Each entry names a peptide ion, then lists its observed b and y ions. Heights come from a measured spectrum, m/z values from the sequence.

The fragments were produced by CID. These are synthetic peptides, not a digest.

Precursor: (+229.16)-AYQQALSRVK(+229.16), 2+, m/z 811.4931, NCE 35
301.207,24 b1
376.276,100 y1
464.271,29 b2
475.344,31 y2
574.325,71 b8++
579.861,11 y8++
592.329,60 b3
623.859,24 b9++
631.445,11 y3
661.393,13 y9++
718.477,56 y4
720.388,47 b4
791.425,78 b5
831.561,11 y5
902.598,56 y6
904.509,29 b6
991.541,29 b7
1030.657,62 y7
1147.642,11 b8
1158.716,64 y8
1246.711,62 b9
1321.779,36 y9

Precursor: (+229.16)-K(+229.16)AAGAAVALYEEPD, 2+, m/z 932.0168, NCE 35
514.337,8 b7++
549.855,24 b8++
587.428,1 b1
606.397,25 b9++
687.929,13 b10++
729.502,1 b3
752.450,20 b11++
816.972,100 b12++
857.561,3 b5
865.498,2 b13++
1027.666,7 b7
1098.703,6 b8
1211.788,7 b9
1374.851,2 b10
1503.894,2 b11
1632.936,4 b12

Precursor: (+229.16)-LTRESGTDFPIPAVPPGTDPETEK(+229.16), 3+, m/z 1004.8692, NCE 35
365.226,1 b4++
376.276,7 y1
474.248,1 y6++
487.777,1 b7++
545.291,24 b8++
601.809,4 y9++
606.366,2 y3
618.825,2 b9++
650.335,100 y10++
667.351,8 b10++
699.869,3 y11++
723.893,32 b11++
729.446,4 b4
735.409,3 y4
772.420,7 b12++
783.914,12 y13++
807.938,48 b13++
816.478,4 b5
832.461,56 y5
840.456,4 y14++
857.472,98 b14++
873.499,2 b6
905.999,4 b15++
947.488,13 y6
954.525,27 b16++
962.517,15 y16++
974.547,9 b7
983.036,38 b17++
1020.030,3 y17++
1033.560,1 b18++
1048.536,2 y7
1070.554,2 y18++
1089.574,15 b8
1091.073,28 b19++
1105.557,8 y8
1139.599,2 b20++
1142.581,4 y20++
1202.610,8 y9
1204.121,4 b21++
1236.642,6 b9
1299.663,85 y10
1319.166,5 b23++
1333.695,1 b10
1335.677,4 y23++
1398.731,4 y11
1446.779,20 b11
1469.769,1 y12
1566.821,10 y13
1614.869,3 b13
1713.937,33 b14
1924.026,3 y16

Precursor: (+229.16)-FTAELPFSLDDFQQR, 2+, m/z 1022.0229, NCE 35
377.239,9 b1
431.236,1 y3
478.286,14 b2
549.323,17 b3
578.305,64 y4
678.366,95 b4
693.331,56 y5
747.865,2 y12++
791.450,69 b5
808.358,9 y6
888.503,5 b6
921.442,6 y7
1035.571,8 b7
1122.603,6 b8
1155.543,6 y9
1235.687,11 b9
1252.596,100 y10
1350.714,43 b10
1365.680,31 y11
1465.741,44 b11
1494.722,9 y12
1565.759,13 y13
1612.810,4 b12
1666.807,9 y14
1740.868,3 b13
1868.927,5 b14